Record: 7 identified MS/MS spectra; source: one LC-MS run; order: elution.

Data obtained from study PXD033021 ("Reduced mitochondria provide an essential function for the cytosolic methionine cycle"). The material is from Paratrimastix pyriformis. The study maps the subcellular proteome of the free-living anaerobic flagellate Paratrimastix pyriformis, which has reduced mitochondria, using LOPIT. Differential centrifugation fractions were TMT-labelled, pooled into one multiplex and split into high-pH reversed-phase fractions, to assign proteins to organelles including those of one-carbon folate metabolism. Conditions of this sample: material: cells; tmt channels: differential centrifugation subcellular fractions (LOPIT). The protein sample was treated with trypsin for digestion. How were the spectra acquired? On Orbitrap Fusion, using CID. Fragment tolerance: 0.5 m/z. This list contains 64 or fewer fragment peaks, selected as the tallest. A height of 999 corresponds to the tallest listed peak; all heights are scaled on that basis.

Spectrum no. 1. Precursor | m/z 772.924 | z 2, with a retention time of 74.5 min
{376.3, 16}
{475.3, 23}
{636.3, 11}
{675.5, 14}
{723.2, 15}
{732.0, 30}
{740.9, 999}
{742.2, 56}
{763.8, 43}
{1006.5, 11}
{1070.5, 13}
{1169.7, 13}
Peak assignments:
mz,ion
763.8,prec-18^2
475.3,y2
376.3,y1
675.5,y4
1070.5,b8
636.3,b4
Possible sequences:
* (+229.16)-TASFSM(+15.99)AEVK(+229.16) - highly likely, 90%
Calculated monoisotopic mass: 1543.8322 Da
Bond coverage: 4 of 9
Measured neutral mass: 1543.833 Da

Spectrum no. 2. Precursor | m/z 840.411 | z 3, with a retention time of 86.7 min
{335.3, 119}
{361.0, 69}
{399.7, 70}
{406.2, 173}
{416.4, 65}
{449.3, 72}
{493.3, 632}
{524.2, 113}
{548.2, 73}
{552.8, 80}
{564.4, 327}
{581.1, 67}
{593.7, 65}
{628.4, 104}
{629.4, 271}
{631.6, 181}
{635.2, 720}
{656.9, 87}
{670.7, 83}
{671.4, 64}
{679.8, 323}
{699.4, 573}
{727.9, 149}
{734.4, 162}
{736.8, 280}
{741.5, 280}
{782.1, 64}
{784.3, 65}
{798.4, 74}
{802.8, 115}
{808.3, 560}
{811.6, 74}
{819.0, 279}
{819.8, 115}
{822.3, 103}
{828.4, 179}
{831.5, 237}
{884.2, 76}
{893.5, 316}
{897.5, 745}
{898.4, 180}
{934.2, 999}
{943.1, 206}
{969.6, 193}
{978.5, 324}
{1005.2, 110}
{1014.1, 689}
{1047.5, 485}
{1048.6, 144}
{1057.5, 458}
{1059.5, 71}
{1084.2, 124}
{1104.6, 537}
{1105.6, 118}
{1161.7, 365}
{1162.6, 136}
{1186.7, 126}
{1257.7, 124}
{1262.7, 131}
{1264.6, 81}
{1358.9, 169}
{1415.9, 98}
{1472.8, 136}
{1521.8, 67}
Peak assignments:
mz,ion
934.2,b17-18^2
897.5,b7
635.2,y6
1014.1,b19^2
493.3,y4
699.4,b12-18^2
1104.6,y11
1047.5,y10
1057.5,b8 or b20^2
1161.7,y12
564.4,y5
978.5,b18^2
679.8,b11^2
893.5,b16^2
736.8,b13^2
741.5,b5
629.4,b10^2
943.1,b17^2
969.6,b18-18^2
631.6,y13^2
898.4,b7 M+1
406.2,y3
734.4,y7
727.9,b13-18^2
1048.6,y10 M+1
1162.6,y12 M+1
1472.8,b13
1262.7,y13
1186.7,b9
1257.7,b10
1084.2,b21-18^2
335.3,y2
1105.6,y11 M+1
524.2,y10^2
1005.2,b19-18^2
628.4,b4
1415.9,b12
552.8,y11^2
798.4,b6
449.3,b7^2
399.7,b6^2
581.1,y12^2
Possible sequences:
* (+229.16)-AQQALGVC(+57.02)EATGGPDTVAASAC(+57.02)R - almost certain, 99%
Calculated monoisotopic mass: 2518.2107 Da
Bond coverage: 15 of 22
Measured neutral mass: 2518.211 Da

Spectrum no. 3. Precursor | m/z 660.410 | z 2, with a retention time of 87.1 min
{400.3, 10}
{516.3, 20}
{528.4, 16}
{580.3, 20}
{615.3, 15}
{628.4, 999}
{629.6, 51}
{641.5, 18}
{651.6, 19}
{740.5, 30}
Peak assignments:
mz,ion
740.5,b5
580.3,y3
641.5,b4
528.4,b3
400.3,b2
Possible sequences:
* (+229.16)-GLQLVGM(+15.99)K(+229.16) - highly likely, 90%
Calculated monoisotopic mass: 1318.8048 Da
Bond coverage: 4 of 7
Measured neutral mass: 1318.805 Da

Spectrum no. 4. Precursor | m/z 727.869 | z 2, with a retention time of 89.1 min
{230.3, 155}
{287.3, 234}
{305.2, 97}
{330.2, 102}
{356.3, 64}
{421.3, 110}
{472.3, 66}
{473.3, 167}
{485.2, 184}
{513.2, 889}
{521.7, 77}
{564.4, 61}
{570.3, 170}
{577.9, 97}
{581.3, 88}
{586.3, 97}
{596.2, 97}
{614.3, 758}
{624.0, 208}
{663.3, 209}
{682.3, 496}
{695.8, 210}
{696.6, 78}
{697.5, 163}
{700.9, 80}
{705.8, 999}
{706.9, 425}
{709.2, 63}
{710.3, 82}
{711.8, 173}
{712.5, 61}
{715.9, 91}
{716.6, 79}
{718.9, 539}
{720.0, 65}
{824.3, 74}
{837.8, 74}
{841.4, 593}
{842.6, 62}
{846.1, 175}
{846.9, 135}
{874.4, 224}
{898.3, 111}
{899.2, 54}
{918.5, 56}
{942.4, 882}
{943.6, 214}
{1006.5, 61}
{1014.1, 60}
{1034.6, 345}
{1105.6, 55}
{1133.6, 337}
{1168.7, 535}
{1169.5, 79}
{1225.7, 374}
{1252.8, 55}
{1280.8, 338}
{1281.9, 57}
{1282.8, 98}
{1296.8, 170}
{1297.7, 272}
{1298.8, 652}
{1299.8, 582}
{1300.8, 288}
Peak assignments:
mz,ion
513.2,b3
942.4,y7
614.3,b4
841.4,y6
718.9,prec-18^2
1168.7,y9
1034.6,b7
1280.8,b9
1133.6,b8
287.3,b1
874.4,b6
943.6,y7 M+1
485.2,a3
421.3,y3
305.2,y2-17
586.3,a4
596.2,b4-18
581.3,y4
1169.5,y9 M+1
824.3,y6-17
356.3,a2
564.4,y4-17
1006.5,a7
1281.9,b9 M+1
1252.8,a9
1105.6,a8
Possible sequences:
* (+229.16)-GPETPYC(+57.02)VFR - almost certain, 99%
Calculated monoisotopic mass: 1453.7227 Da
Bond coverage: 7 of 9
Measured neutral mass: 1453.723 Da

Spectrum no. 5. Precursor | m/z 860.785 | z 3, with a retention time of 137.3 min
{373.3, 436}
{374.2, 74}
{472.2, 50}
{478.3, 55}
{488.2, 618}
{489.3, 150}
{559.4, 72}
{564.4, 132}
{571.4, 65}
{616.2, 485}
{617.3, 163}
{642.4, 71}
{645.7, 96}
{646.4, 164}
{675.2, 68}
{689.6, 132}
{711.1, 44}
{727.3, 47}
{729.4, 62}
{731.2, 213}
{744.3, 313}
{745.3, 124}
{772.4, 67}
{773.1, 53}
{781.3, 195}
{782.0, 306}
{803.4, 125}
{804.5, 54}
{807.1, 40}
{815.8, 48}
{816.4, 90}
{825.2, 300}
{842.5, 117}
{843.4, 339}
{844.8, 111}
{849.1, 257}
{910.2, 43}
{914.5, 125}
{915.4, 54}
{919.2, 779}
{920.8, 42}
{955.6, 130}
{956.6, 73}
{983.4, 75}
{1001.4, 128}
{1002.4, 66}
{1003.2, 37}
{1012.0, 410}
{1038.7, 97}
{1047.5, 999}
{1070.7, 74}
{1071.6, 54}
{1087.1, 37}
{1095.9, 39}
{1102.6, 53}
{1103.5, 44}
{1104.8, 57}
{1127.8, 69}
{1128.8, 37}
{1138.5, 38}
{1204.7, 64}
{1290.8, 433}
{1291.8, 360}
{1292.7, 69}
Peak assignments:
mz,ion
1047.5,b19^2
919.2,b16^2
488.2,y4
616.2,y6
373.3,y3
1290.8,b10 or y13
1012.0,b18^2
843.4,y8
744.3,y7
825.2,b14-18^2
731.2,b12-18^2
617.3,y6 M+1
489.3,y4 M+1
689.6,b11^2
564.4,b9^2
955.6,b7
1001.4,y10
914.5,y9
745.3,y7 M+1
842.5,b6
1070.7,b8
374.2,y3 M+1
956.6,b7 M+1
559.4,y5
642.4,b4
1127.8,b9
1002.4,y10 M+1
571.4,b3
729.4,b5
1071.6,b8 M+1
915.4,y9 M+1
1102.6,y11
472.2,b2
1103.5,y11 M+1
1128.8,b9 M+1
Possible sequences:
* (+229.16)-EIVASLLDGYSTTSAVQGADPTR - almost certain, 99%
Calculated monoisotopic mass: 2579.3282 Da
Bond coverage: 18 of 22
Measured neutral mass: 2579.333 Da

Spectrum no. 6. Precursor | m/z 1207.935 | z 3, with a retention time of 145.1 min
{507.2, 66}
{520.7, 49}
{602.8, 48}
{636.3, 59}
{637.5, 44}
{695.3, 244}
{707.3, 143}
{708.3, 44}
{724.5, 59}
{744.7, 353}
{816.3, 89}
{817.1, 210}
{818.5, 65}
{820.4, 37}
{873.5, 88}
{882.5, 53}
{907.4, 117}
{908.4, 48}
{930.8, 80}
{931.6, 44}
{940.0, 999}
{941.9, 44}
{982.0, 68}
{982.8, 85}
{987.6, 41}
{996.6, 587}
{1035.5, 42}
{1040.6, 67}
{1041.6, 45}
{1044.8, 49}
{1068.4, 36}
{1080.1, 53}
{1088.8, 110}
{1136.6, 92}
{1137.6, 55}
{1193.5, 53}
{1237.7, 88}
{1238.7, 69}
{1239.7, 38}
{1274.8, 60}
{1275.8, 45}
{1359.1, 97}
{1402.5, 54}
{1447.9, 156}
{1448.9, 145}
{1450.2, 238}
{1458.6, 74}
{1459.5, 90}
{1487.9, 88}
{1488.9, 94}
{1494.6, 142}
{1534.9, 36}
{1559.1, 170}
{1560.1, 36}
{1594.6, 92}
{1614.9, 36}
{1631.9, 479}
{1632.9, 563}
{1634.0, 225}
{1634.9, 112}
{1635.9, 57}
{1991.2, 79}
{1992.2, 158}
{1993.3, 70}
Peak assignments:
mz,ion
1632.9,y15 M+1
1631.9,y15
744.7,b11^2
695.3,b10^2
1447.9,y13
1448.9,y13 M+1
707.3,y6
907.4,y8
1488.9,b11 M+1
1136.6,y10
816.3,y15^2
1237.7,y11
1487.9,b11
930.8,y17^2
1991.2,b15
1458.6,b24^2
1238.7,y11 M+1
1040.6,b7
507.2,y4
1274.8,b9
724.5,y13^2
636.3,y5
1137.6,y10 M+1
1193.5,b19^2
1044.8,b16^2
908.4,y8 M+1
1275.8,b9 M+1
1041.6,b7 M+1
708.3,y6 M+1
820.4,y7
1068.4,y19^2
1534.9,y14
1614.9,y15-17
Possible sequences:
* (+229.16)-VHLMNTDYANVFQDLPSPLTTQSIAEAC(+57.02)TR - almost certain, 99%
Calculated monoisotopic mass: 3620.7806 Da
Bond coverage: 15 of 29
Measured neutral mass: 3620.783 Da

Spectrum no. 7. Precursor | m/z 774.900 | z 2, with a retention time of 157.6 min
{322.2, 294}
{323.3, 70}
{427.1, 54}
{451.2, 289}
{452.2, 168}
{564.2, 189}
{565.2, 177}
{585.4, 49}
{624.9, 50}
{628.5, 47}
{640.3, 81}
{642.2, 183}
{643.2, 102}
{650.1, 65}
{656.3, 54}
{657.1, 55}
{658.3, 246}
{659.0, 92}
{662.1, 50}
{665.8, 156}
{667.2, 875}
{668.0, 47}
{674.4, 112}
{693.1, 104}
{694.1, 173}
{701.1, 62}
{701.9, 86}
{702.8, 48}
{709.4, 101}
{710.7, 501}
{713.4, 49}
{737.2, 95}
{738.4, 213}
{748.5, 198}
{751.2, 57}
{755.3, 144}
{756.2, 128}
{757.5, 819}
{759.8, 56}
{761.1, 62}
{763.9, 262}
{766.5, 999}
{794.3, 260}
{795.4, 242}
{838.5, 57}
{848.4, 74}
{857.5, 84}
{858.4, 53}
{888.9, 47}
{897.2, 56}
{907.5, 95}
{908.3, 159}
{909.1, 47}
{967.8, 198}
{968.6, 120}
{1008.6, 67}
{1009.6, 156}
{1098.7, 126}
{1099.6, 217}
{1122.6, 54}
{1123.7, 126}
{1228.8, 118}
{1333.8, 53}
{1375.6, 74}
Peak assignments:
mz,ion
667.2,y11^2
710.7,y12^2
322.2,y2
451.2,y3
794.3,y6
738.4,b7-17
564.2,y4
642.2,b6
755.3,b7
1098.7,b10
643.2,b6 M+1
907.5,y7
1008.6,y8
838.5,b8-18
1122.6,y9
427.1,b4
Possible sequences:
* (+42.01)-SSPLNTLTELEFR - almost certain, 99%
Calculated monoisotopic mass: 1547.7831 Da
Bond coverage: 9 of 12
Measured neutral mass: 1547.785 Da